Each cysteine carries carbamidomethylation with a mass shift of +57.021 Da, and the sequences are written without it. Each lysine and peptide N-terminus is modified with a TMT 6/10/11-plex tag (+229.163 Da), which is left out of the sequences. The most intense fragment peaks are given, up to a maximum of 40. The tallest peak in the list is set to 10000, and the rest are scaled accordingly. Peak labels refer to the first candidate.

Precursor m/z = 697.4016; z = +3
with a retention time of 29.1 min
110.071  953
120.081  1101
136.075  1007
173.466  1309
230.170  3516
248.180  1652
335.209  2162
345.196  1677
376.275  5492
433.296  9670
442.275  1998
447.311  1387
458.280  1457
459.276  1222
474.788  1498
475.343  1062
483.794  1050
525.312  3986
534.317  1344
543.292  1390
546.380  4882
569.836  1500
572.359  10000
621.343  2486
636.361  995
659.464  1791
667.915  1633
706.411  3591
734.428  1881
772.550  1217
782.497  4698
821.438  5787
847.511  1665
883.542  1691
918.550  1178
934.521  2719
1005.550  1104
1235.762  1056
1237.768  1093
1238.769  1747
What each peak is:
376.275 → y1 +K
433.296 → y2 +G
546.380 → y3 +I
706.411 → y4 +C
821.438 → y5 +D
934.521 → y6 +L
1005.550 → y7 +A
459.276 → b3 +AGT
572.359 → b4 +I
782.497 → b6 +PL
883.542 → b7 +T
345.196 → y4-NH3²⁺
230.170 → intact tag
Top hit: AGTIPLTTTALDCIGK [99%]
Formula: C86[13C]8H162N20[15N]2O28S
Error: -1.4 ppm
Share of listed intensity explained: 57%
Source protein: SEC7 domain-containing protein (CTHT_0032010, G0S4X5)
Observed mass: 2089.183 Da

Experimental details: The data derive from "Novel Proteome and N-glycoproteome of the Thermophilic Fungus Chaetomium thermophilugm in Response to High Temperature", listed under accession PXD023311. Sample organism: Thermochaetoides thermophila. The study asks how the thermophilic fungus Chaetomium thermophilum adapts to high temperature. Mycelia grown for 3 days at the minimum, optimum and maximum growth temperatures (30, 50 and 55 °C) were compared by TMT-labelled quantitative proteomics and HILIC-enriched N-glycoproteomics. Proteins were subjected to digestion with trypsin. The mass spectrometer used was Q Exactive Plus, with HCD as the fragmentation method.